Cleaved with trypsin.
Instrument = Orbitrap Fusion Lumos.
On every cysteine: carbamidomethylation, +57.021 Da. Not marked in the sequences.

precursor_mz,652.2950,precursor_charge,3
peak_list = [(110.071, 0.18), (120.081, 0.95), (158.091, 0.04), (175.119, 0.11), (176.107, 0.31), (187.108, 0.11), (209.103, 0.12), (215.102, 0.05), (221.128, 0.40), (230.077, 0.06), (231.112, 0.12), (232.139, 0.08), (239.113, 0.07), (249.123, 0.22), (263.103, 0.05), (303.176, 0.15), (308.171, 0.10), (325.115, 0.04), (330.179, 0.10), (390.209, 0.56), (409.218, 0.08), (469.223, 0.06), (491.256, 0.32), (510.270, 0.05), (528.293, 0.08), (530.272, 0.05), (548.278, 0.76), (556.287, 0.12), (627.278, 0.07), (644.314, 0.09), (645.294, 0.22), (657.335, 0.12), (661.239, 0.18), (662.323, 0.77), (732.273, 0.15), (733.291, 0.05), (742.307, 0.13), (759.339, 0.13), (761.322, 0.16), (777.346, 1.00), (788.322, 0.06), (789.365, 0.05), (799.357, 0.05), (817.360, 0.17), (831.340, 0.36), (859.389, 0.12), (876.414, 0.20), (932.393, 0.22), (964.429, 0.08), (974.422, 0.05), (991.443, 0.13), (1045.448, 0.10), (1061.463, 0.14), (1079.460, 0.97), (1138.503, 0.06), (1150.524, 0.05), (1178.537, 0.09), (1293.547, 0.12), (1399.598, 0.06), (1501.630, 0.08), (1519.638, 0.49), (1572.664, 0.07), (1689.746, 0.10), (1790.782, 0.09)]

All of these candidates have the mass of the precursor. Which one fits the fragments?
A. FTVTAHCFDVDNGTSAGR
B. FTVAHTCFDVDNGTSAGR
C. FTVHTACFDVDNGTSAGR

FTVAHTCFDVDNGTSAGR (B). b and y ions with a match: 18 for A, 20 for B and 18 for C.

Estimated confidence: confident
Assigned peaks: 110.07 [Imm-H] | 120.08 [Imm-F] | 158.09 [y1-17] | 175.12 [y1] | 187.11 [int(DV-28)] | 209.10 [int(AH)] | 215.10 [int(DV)] | 221.13 [a2] | 230.08 [int(DN)] | 231.11 [b2-18] | 232.14 [y2] | 239.11 [int(HT)] | 249.12 [b2] | 263.10 [int(FD)] | 303.18 [y3] | 308.17 [int(VAH)] | 330.18 [b3-18] | 390.21 [y4] | 409.22 [int(TVAH)] | 491.26 [y5] | 528.29 [a5] | 530.27 [y6-18] | 548.28 [y6] | 556.29 [b5] | 644.31 [y7-18] | 645.29 [y7-17] | 657.34 [b6] | 662.32 [y7] | 759.34 [y8-18] | 777.35 [y8] | 789.37 [a7] | 799.36 [b7-18] | 817.36 [b7] | 859.39 [y9-17] | 876.41 [y9] | 964.43 [b8] | 974.42 [y10-17] | 991.44 [y10] | 1079.46 [b9] | 1138.50 [y11] | 1178.54 [b10] | 1293.55 [b11] | 1399.60 [y13] | 1790.78 [y17-17]